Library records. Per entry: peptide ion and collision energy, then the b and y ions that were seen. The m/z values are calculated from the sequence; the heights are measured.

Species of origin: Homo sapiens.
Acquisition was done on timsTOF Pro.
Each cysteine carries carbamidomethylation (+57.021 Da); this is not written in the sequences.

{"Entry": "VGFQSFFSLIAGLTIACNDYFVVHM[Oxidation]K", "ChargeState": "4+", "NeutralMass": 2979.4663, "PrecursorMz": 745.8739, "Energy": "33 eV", "ms2": {"431.207": [999, "y3"], "530.276": [787, "y4"], "927.948": [774, "y16++"], "892.429": [699, "y15++"], "776.412": [524, "y6"], "629.344": [362, "y5"], "664.792": [312, "y10++"], "1328.576": [125, "y10"]}}

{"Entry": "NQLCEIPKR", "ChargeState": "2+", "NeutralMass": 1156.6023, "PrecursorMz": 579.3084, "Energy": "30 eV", "ms2": {"1043.567": [999, "y8"], "642.393": [935, "y5"], "915.508": [628, "y7"], "802.424": [612, "y6"], "513.351": [467, "y4"], "983.498": [370, "b8"], "243.109": [290, "b2"], "400.267": [145, "y3"]}}

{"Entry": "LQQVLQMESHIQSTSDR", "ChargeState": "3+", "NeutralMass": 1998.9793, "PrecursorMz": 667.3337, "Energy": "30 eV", "ms2": {"242.150": [999, "b2"], "472.233": [797, "y8++"], "1290.574": [746, "y11"], "370.208": [696, "b3"], "515.749": [683, "y9++"], "693.316": [557, "y6"], "766.362": [557, "y13++"], "582.361": [531, "b5"], "815.896": [531, "y14++"], "879.926": [519, "y15++"], "1030.491": [468, "y9"], "1057.535": [468, "b9"], "469.277": [417, "b4"], "1159.534": [341, "y10"], "970.503": [329, "b8"], "565.258": [291, "y5"], "943.459": [253, "y8"]}}

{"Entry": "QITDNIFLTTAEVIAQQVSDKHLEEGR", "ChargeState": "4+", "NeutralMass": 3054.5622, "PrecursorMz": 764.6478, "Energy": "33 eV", "ms2": {"1186.116": [999, "y21++"], "919.474": [961, "y16++"], "649.328": [936, "y11++"], "713.358": [911, "y12++"], "805.418": [809, "y14++"], "458.225": [797, "b4"], "535.765": [569, "y9++"], "748.876": [557, "y13++"], "1242.658": [544, "y22++"], "1005.516": [506, "y18++"], "572.267": [493, "b5"], "343.198": [468, "b3"], "868.464": [468, "y7"], "1056.040": [443, "y19++"], "1070.522": [443, "y9"], "740.369": [392, "y6"], "983.490": [379, "y8"], "1046.552": [379, "b9"], "603.310": [367, "y5"], "954.992": [367, "y17++"], "1496.745": [240, "y13"], "832.420": [114, "b7"]}}

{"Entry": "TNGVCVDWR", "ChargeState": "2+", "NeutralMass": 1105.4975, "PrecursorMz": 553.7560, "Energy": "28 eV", "ms2": {"891.414": [999, "y7"], "735.324": [951, "y5"], "834.393": [875, "y6"], "361.198": [752, "y2"], "476.225": [504, "y3"], "575.294": [409, "y4"], "532.218": [361, "b5"], "1005.457": [266, "y8"], "273.119": [257, "b3"], "746.314": [171, "b7"], "372.188": [95, "b4"]}}

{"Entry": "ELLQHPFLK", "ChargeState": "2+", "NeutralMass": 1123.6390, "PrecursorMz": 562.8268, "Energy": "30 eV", "ms2": {"641.377": [999, "y5"], "882.520": [960, "y7"], "407.265": [689, "y3"], "504.318": [582, "y4"], "260.197": [524, "y2"], "769.436": [495, "y6"], "621.336": [213, "b5"], "356.218": [194, "b3"], "978.541": [87, "b8"]}}